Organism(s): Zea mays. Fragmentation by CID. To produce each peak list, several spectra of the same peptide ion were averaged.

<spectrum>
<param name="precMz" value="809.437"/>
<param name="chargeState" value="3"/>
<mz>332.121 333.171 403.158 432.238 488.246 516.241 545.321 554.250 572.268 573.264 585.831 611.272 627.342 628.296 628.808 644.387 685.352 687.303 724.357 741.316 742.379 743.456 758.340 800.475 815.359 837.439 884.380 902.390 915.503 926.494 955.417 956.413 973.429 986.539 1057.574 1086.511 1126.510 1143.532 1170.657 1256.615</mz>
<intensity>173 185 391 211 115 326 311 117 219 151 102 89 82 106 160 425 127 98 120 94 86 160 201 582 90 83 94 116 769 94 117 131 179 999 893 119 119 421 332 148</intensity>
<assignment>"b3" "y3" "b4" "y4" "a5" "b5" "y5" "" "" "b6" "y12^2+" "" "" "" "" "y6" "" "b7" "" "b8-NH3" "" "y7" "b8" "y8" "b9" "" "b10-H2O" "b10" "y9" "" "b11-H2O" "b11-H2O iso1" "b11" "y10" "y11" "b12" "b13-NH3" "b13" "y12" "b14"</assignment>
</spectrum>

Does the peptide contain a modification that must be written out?
None.

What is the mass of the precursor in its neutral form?
First m/z − 1.00728, then × 3: 2425.289 Da.

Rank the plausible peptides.
AMEAIGNAGSALGILAADGVVLVGEK (firm, 99%)

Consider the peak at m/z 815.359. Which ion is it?
For m/z 815.359, the assignment is b9: the first 9 residues (AMEAIGNAG), charge 1+.

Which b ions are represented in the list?
b3, b4, b5, b6, b7, b8, b9, b10, b11, b12, b13 and b14.